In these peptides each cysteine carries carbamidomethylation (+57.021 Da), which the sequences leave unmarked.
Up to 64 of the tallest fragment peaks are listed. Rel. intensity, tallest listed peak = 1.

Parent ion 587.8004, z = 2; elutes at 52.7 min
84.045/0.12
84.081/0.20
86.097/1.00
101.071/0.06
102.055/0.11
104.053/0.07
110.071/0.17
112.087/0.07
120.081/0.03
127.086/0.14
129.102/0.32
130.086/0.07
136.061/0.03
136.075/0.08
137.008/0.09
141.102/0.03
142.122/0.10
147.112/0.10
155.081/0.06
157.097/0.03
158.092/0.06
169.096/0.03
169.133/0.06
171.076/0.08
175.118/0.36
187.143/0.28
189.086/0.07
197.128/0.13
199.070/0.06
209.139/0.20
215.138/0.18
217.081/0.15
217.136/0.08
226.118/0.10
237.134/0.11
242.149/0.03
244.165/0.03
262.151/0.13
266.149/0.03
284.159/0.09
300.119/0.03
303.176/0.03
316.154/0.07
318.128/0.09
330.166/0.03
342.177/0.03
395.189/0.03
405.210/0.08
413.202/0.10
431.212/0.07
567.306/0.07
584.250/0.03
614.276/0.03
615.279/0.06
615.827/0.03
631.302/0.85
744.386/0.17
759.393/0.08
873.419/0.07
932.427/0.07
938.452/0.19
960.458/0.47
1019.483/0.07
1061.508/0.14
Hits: {"ITSEIPQ(deam)TER": "probable"}
Modified residues: deamidation on Q7
Elemental formula: C49H83N13O20
Precursor error: -1.3 ppm
Cleavages seen: 6 of 9
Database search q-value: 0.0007
Precursor neutral mass: 1173.586 Da
What each peak is:
imm E-H2O	84.05
imm L/I	86.10
imm E	102.06
imm R-NH3	112.09
y1-NH3	158.09
TS-H2O internal	171.08
y1	175.12
a2	187.14
TS internal	189.09
b2-H2O	197.13
SE-H2O internal	199.07
b2	215.14
SE internal	217.08
b3-H2O	284.16
TSE-H2O internal	300.12
y5++	316.15
TSE internal	318.13
SEI internal	330.17
y3	405.21
b4-H2O	413.20
b4	431.21
y5-NH3	614.28
y5	631.30
y6	744.39
y8	960.46
y9	1061.51

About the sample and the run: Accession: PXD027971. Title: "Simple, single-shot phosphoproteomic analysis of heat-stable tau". The study's record names Macaca mulatta and Rattus norvegicus. Conditions of this sample: material: dorsolateral prefrontal cortex; time: 15.5 years of age; age group: young; extract: heat-stable fraction, total lysate (unenriched). The proteins had been digested by trypsin. Measured on Q Exactive.